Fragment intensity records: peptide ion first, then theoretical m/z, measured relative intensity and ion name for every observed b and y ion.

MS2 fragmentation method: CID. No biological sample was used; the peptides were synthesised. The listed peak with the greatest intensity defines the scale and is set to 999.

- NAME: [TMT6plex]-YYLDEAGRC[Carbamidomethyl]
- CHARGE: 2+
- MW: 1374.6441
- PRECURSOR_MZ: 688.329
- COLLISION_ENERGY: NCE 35
mz,Intensity,ion
784.408,999,b4
592.251,709,y5
599.309,360,b8++
913.450,330,b5
463.208,300,y4
983.425,210,y8
984.488,190,b6
669.381,180,b3
556.297,140,b2
393.234,130,b1
820.362,100,y7
707.278,70,y6
1041.509,70,b7
392.171,20,y3
//

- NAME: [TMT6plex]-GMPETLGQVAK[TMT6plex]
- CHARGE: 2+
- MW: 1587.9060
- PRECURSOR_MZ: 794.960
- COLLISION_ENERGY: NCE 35
mz,Intensity,ion
1171.688,999,y9
731.461,410,y5
418.232,380,b2
447.313,250,y2
945.593,250,y7
858.459,220,b6
1213.645,210,b10
287.192,200,b1
376.276,200,y1
1043.539,200,b8
1142.608,200,b9
644.328,190,b4
745.375,170,b5
546.381,140,y3
844.545,130,y6
674.440,80,y4
915.481,80,b7
1302.729,50,y10
586.348,40,y9++
651.868,30,y10++
1074.636,30,y8
515.285,20,b3
//

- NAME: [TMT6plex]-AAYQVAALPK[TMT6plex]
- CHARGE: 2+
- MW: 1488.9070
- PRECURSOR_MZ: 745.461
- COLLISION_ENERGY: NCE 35
mz,Intensity,ion
473.328,999,y2
1017.593,569,b8
904.509,430,b7
728.487,320,y5
663.366,300,b4
762.435,240,b5
833.472,230,b6
657.450,190,y4
376.276,170,y1
586.413,160,y3
827.555,130,y6
301.207,120,b1
535.308,120,b3
372.244,70,b2
595.361,70,y9++
955.614,70,y7
1118.677,70,y8
1189.714,60,y9
1114.646,40,b9
//

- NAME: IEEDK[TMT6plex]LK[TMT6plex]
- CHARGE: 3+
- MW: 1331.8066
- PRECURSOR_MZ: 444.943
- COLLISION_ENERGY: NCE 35
mz,Intensity,ion
545.847,999,y5++
422.734,360,b5++
376.276,310,y1
423.812,310,y3++
610.369,290,y6++
489.360,220,y2
243.134,200,b2
481.326,200,y4++
479.276,150,b6++
372.177,40,b3
487.203,40,b4
245.184,10,y2++
//

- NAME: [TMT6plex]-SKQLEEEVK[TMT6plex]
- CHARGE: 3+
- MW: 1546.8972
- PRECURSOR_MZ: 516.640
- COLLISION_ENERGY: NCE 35
mz,Intensity,ion
586.822,999,b8++
376.276,719,y1
537.287,450,b7++
475.344,400,y2
472.766,310,b6++
408.245,220,b5++
573.356,150,b3
604.387,150,y3
733.429,140,y4
343.724,80,b4++
815.482,70,b5
367.218,60,y4++
686.440,60,b4
431.740,50,y5++
445.297,50,b2
488.282,50,y6++
862.472,50,y5
552.311,30,y7++
287.182,20,b3++
238.176,10,y2++
944.525,10,b6
//

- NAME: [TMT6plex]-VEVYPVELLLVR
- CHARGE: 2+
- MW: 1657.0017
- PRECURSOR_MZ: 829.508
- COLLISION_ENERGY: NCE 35
mz,Intensity,ion
938.603,999,y8
720.413,989,b4
458.281,919,b2
1101.667,809,y9
1329.778,709,y11
557.350,639,b3
1045.577,579,b7
1200.735,569,y10
613.440,480,y5
329.239,280,b1
1158.661,200,b8
1271.745,170,b9
1384.829,140,b10
1483.897,130,b11
916.534,110,b6
742.482,50,y6
387.271,30,y3
500.355,30,y4
841.551,30,y7
665.392,20,y11++
817.466,20,b5
274.187,10,y2
//

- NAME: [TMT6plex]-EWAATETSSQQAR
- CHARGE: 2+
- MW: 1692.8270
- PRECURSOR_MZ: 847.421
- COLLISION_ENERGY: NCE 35
mz,Intensity,ion
1078.512,999,y10
1335.629,939,y12
616.329,839,b3
1149.549,809,y11
777.385,779,y7
359.213,739,b1
1007.475,729,y9
545.292,689,b2
687.366,689,b4
917.457,549,b6
906.428,370,y8
788.414,360,b5
1018.504,270,b7
676.337,240,y6
1519.723,220,b12
589.305,160,y5
1105.536,140,b8
1448.686,120,b11
1320.627,100,b10
502.273,70,y4
1192.568,70,b9
374.215,40,y3
246.156,10,y2
504.241,10,y9++
//

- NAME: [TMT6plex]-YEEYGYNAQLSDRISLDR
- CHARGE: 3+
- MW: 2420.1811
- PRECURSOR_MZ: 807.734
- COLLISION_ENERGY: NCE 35
mz,Intensity,ion
1124.042,999,b17++
380.227,200,y6++
775.900,160,y13++
885.942,120,y15++
651.319,110,b3
950.463,90,y16++
1662.749,80,b12
871.404,70,b5
1014.985,70,y17++
1034.467,60,b6
522.276,50,b2
909.928,50,b13++
1066.529,50,b16++
603.346,40,y5
814.382,40,b4
1009.987,40,b15++
1219.547,40,b8
490.262,30,y4
966.470,30,b14++
1148.510,30,b7
393.234,20,b1
537.799,20,y9++
637.347,20,y11++
694.368,20,y12++
759.447,20,y6
1347.605,20,b9
1460.690,20,b10
601.828,10,y10++
874.474,10,y7
961.506,10,y8
//